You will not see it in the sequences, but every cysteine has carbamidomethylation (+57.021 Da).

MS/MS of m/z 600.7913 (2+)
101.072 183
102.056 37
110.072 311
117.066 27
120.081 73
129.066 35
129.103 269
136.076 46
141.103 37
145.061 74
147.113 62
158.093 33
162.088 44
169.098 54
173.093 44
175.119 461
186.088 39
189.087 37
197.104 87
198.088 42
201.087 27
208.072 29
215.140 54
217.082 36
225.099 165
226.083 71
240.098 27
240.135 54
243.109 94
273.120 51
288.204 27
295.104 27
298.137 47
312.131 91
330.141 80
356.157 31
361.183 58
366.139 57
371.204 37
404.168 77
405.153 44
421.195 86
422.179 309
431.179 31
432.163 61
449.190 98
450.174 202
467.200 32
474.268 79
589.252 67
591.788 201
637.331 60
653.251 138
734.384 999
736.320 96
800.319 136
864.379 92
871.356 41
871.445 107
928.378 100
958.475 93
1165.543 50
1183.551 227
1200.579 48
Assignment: QNSHPYLADR (firm)
Mods: none
Chemical formula: C51H77N17O17
Theoretical neutral mass: 1199.5683 Da
Explained intensity: 55%
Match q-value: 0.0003
Protein: RNA-binding protein 7 (Rbm7, Q9CQT2)
Residues: 201-210
Order not fixed by the main ion series: Q1-N2, A8-D9
Peak annotations: 175.119 [y1] | 361.183 [y3] | 474.268 [y4] | 637.331 [y5] | 734.384 [y6] | 871.445 [y7] | 958.475 [y8] | 243.109 [b2] | 330.141 [b3] | 467.200 [b4] | 158.093 [y1-NH3] | 273.120 [y2-NH3] | 225.099 [b2-H2O] | 226.083 [b2-NH3] | 312.131 [b3-H2O] | 449.190 [b4-H2O] | 450.174 [b4-NH3] | 101.072 [a1] | 591.788 [precursor-H2O^2+] | 1200.579 [precursor] | 110.072 [Imm-H] | 136.076 [Imm-Y]

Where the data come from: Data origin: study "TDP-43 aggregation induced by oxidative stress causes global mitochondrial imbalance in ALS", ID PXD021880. The specimen is from Mus musculus. The protease used was trypsin. MS instrument: Q Exactive HF. Processing: isotope clusters collapsed and converted to charge 1; other peaks left as measured.